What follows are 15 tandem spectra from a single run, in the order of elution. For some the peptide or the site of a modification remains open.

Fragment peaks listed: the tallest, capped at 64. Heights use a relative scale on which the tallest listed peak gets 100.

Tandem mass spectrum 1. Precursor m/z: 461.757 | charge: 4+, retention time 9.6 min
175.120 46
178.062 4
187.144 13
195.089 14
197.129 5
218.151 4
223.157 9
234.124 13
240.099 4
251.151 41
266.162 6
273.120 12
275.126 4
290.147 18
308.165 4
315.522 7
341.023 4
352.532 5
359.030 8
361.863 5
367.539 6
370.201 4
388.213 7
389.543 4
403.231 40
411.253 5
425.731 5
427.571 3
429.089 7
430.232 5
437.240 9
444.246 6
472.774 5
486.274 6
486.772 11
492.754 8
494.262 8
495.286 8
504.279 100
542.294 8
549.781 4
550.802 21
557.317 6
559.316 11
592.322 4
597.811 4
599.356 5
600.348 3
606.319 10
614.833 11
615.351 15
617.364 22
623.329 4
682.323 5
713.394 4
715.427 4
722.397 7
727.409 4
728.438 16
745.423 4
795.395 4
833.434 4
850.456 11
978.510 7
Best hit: LVGRHRDHQVAALSER [about even, 40%]
What each peak is: y1 (175.120) | y8²⁺ (437.240) | b8²⁺ (486.274) | y4 (504.279) | b13²⁺ (727.409) | y7 (745.423)

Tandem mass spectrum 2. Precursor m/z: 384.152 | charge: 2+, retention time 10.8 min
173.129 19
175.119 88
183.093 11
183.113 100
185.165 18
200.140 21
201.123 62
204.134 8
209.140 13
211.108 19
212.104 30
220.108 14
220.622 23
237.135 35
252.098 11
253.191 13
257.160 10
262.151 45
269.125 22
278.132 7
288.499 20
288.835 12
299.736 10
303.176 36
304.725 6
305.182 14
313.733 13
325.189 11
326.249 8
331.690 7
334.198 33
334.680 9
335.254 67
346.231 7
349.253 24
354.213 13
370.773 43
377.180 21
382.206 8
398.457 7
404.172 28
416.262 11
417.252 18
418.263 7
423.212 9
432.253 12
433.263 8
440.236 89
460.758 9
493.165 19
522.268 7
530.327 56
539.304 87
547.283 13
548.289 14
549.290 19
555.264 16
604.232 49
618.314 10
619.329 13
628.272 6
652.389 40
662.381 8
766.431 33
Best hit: unidentified

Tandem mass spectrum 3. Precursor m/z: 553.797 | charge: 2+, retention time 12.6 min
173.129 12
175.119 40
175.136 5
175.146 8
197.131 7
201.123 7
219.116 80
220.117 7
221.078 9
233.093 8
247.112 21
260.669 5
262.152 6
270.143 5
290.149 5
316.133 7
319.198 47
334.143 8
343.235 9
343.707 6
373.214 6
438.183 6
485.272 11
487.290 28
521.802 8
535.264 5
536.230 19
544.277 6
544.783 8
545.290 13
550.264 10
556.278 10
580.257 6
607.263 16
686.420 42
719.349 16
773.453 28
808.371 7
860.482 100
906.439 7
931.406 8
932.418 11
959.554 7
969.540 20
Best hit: M[+15.9949]VSSPTVITR [highly likely, 85%]
Order not shown by the fragments: P5-T9
What each peak is: int(TV-CO) (173.129) | y1 (175.119) | int(TV) (201.123) | a2 (219.116) | b2 (247.112) | b3-CH4SO (270.143) | b3-H2O (316.133) | b3 (334.143) | p-CH4SO²⁺ (521.802) | p-NH3²⁺ (545.290) | y6 (686.420) | y7 (773.453) | y8 (860.482) | y9 (959.554)

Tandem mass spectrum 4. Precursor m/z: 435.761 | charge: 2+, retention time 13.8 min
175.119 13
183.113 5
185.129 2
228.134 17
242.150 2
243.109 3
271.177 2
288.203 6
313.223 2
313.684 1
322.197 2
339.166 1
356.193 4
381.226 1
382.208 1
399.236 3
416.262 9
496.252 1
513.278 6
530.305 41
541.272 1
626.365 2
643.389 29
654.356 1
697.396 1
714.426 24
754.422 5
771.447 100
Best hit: VGALNQLR [almost certain, 98%]
Order not shown by the fragments: none
What each peak is: y1 (175.119) | int(AL) (185.129) | b3 (228.134) | int(QL) (242.150) | int(NQ) (243.109) | y2-NH3 (271.177) | y2 (288.203) | y5-NH3²⁺ (313.684) | y5²⁺ (322.197) | int(LNQ) (356.193) | y3-NH3 (399.236) | y3 (416.262) | y4-NH3 (513.278) | y4 (530.305) | y5-NH3 (626.365) | y5 (643.389) | y6-NH3 (697.396) | y6 (714.426) | y7-NH3 (754.422) | y7 (771.447)

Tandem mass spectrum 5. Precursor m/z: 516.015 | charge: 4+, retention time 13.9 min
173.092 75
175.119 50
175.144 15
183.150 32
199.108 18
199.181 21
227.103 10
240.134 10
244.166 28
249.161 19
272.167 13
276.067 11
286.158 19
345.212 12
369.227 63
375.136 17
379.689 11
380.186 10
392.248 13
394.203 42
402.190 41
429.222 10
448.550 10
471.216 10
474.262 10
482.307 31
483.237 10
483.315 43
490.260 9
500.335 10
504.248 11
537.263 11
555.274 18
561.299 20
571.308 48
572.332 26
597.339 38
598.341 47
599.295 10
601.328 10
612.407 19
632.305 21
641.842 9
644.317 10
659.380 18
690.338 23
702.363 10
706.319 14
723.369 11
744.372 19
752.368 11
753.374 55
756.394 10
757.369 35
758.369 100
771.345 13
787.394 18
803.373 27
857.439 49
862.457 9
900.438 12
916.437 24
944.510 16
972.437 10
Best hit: no reliable match

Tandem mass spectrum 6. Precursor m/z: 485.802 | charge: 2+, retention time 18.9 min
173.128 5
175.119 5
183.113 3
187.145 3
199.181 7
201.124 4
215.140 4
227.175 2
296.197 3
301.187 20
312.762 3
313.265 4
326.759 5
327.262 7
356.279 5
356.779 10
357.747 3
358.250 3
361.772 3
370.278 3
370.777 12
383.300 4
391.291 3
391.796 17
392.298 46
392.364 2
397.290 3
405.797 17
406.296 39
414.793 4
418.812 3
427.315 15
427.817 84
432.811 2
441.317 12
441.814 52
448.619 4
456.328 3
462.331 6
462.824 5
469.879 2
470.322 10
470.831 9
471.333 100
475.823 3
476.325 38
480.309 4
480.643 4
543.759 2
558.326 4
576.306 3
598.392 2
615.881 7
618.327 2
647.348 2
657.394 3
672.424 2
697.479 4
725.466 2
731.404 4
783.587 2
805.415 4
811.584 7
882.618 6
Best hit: VTLVSAVPGK [about even, 45%]
What each peak is: a2 (173.128) | b2-H2O (183.113) | b2 (201.124) | b3-H2O (296.197) | y3 (301.187) | y6 (558.326) | y7 (657.394)

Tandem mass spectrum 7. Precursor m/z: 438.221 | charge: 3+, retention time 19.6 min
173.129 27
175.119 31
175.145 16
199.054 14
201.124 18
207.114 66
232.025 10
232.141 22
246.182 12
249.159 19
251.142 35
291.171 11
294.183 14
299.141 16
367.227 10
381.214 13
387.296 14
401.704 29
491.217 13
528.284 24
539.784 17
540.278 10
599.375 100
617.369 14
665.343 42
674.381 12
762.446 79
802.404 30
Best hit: AYYLHHFSFK [almost certain, 99%]
Order not shown by the fragments: A1-Y2, Y3-L4, F9-K10
What each peak is: a2 (207.114) | y2 (294.183) | y3 (381.214) | y6²⁺ (401.704) | y4 (528.284) | y8²⁺ (539.784) | y5 (665.343) | y6 (802.404)

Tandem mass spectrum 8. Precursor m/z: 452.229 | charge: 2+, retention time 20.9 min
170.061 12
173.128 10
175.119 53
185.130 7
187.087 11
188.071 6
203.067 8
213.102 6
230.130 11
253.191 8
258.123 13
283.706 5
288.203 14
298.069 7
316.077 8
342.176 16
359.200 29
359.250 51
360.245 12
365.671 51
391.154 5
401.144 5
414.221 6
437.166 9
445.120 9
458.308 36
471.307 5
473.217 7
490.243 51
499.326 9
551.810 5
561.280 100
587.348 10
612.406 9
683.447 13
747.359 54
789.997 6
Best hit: GVWAMPSR [highly likely, 90%]
Order not shown by the fragments: G1-V2, P6-S7
What each peak is: y1 (175.119) | int(WA-CO) (230.130) | int(WA) (258.123) | y3-NH3 (342.176) | y3 (359.200) | y6-NH3²⁺ (365.671) | y4-NH3 (473.217) | y4 (490.243) | y5 (561.280) | y6 (747.359)

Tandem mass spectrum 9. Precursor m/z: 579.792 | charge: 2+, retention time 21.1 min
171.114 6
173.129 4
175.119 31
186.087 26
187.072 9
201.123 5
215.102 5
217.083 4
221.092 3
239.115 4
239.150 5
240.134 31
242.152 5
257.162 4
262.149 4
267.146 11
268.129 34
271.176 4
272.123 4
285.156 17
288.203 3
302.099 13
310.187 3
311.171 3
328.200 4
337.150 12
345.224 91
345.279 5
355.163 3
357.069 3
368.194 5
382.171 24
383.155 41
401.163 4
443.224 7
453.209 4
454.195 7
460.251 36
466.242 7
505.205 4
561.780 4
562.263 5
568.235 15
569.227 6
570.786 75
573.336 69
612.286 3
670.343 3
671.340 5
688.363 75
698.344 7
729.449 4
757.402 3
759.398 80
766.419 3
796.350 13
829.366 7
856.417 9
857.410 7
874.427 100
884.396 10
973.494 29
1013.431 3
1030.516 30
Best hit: no peptide assigned

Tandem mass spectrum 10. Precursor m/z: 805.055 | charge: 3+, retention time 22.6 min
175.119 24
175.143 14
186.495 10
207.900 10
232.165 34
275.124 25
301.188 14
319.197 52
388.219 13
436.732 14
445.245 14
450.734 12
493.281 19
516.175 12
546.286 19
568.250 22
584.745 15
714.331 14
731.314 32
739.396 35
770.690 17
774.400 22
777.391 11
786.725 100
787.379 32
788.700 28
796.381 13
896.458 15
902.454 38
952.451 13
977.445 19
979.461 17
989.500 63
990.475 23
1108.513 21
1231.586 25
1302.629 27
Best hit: HHLS[+79.9663]KSDLLANQSQEVLEER [about even, 55%]; alternatively HHLSKS[+79.9663]DLLANQSQEVLEER [about even, 45%]
What each peak is for the first candidate: y1 (175.119) | b2 (275.124) | b8-H3PO4²⁺ (450.734) | y4 (546.286) | y6 (774.400) | b7-H3PO4 (787.379) | y7 (902.454) | y8 (989.500) | y10 (1231.586) | y11 (1302.629)

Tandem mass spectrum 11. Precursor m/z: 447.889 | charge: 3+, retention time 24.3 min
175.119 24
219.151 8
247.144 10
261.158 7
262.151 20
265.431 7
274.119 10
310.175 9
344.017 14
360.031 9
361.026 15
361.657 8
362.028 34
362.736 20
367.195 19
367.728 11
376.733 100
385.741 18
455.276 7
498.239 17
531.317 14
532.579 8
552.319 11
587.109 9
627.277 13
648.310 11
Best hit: KFLYYEMGYK [highly likely, 95%]
Order not shown by the fragments: K1-Y4, Y9-K10
What each peak is: y2 (310.175) | y3 (367.195) | y4 (498.239) | b4 (552.319) | y5 (627.277)

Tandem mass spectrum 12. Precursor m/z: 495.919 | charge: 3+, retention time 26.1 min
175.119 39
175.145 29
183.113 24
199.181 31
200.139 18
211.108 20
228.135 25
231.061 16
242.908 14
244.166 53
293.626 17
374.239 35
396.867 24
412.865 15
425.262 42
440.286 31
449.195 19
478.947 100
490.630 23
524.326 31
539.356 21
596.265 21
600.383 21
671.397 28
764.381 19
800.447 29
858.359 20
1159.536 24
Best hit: VQVDDEEFVHLR [highly likely, 90%]
Order not shown by the fragments: V1-Q2, D4-E6, H10-L11
What each peak is: y1 (175.119) | a2 (200.139) | b2-NH3 (211.108) | b2 (228.135) | y3 (425.262) | y4 (524.326) | y5 (671.397) | y6 (800.447) | y9 (1159.536)

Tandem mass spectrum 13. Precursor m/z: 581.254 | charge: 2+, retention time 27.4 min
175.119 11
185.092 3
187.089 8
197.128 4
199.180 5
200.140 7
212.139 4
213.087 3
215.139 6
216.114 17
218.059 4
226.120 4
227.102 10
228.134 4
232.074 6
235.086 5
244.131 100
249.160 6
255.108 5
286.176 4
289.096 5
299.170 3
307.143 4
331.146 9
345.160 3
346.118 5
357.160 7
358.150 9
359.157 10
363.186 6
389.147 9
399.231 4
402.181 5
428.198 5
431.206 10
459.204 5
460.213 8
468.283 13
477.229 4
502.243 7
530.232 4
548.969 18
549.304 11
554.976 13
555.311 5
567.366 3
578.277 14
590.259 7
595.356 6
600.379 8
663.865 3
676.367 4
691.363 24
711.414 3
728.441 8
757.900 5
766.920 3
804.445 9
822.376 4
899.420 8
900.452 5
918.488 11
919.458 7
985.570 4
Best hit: GAC[+57.0215]GLAC[+57.0215]LDPQ [highly likely, 90%]
Order not shown by the fragments: G1-C3, C7-L8, P10-Q11
What each peak is: y2-H2O (226.120) | y2-NH3 (227.102) | y2 (244.131) | b3 (289.096) | int(C[+57.0215]GL) (331.146) | int(LAC[+57.0215]) (345.160) | b4 (346.118) | y3 (359.157) | int(C[+57.0215]LD) (389.147) | int(AC[+57.0215]GL) (402.181) | a5 (431.206) | b5 (459.204) | a6 (502.243) | b6 (530.232)

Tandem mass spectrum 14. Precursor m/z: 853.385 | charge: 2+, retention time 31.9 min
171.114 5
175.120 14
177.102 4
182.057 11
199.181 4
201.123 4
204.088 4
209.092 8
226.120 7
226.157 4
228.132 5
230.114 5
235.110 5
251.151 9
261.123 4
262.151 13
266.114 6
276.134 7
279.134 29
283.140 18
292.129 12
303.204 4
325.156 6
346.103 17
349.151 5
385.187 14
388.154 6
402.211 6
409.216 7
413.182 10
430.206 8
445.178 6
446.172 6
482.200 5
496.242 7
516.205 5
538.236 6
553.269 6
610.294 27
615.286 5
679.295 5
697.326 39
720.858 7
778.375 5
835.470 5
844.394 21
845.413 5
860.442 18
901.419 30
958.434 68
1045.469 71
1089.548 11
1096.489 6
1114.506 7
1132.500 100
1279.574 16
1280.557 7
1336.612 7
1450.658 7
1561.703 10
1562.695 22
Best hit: no peptide assigned

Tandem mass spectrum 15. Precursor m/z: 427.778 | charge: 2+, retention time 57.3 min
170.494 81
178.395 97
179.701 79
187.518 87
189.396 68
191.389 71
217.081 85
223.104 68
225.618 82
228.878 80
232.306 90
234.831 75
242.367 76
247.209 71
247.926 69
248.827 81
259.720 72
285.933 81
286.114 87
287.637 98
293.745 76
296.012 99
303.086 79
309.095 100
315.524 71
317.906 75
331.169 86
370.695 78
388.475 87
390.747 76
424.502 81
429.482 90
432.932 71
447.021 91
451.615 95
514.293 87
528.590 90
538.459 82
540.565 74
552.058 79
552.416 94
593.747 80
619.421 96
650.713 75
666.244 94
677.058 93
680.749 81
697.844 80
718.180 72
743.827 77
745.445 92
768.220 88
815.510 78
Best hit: unknown

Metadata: The biological source of the sample is Mustela nigripes. Semen pellets lysed in RIPA buffer with protease/phosphatase inhibitors; S-Trap tryptic digestion; C18 nanoLC (60 min) on Orbitrap Exploris 480, data-dependent top-30 HCD acquisition; label-free quantification with MSFragger/IonQuant. Recorded for this sample: material: semen (pooled by diet group); method: C18 nanoLC 60 min, Orbitrap Exploris 480, data-dependent acquisition. Digestion of the proteins employed trypsin.